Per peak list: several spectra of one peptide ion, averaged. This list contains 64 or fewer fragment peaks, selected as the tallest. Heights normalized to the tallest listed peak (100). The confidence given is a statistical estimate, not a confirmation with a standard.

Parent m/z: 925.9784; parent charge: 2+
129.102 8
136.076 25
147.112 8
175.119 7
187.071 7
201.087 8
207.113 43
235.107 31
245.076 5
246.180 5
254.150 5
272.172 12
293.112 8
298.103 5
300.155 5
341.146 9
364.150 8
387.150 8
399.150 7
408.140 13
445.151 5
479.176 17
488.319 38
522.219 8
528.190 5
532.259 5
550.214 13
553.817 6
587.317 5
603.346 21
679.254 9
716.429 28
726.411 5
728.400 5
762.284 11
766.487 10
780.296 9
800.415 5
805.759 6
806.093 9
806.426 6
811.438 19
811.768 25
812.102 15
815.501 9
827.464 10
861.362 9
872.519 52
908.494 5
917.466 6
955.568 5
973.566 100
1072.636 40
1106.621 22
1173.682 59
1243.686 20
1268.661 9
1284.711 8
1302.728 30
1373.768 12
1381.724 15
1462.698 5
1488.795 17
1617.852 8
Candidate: AYEDAETVTGVINGKVKG
Reliability: 90%
Close rivals: none in contention
Modified residues: none; Elemental formula: C80H131N21O29; Monoisotopic mass: 1849.9422 Da; Intensity explained: 26%; From protein: Small ribosomal subunit protein bS1 (rpsA, P0AG67); Protein positions: 101-118; Organism: Escherichia coli; Order not fixed by the main ion series: A1-Y2, V8-N13, G14-G18
Peak assignments: 136.076 (Y immonium), 207.113 (a2), 235.107 (b2), 364.150 (b3), 408.140 (internal-YED), 445.151 (internal-EDAE), 479.176 (b4), 488.319 (y5), 522.219 (a5), 550.214 (b5), 679.254 (b6), 780.296 (b7), 800.415 (y16-NH3++), 861.362 (b8-H2O), 917.466 (p-NH3++), 1284.711 (y13-NH3)

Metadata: The specimen is from Escherichia coli. Fragmentation mode: HCD.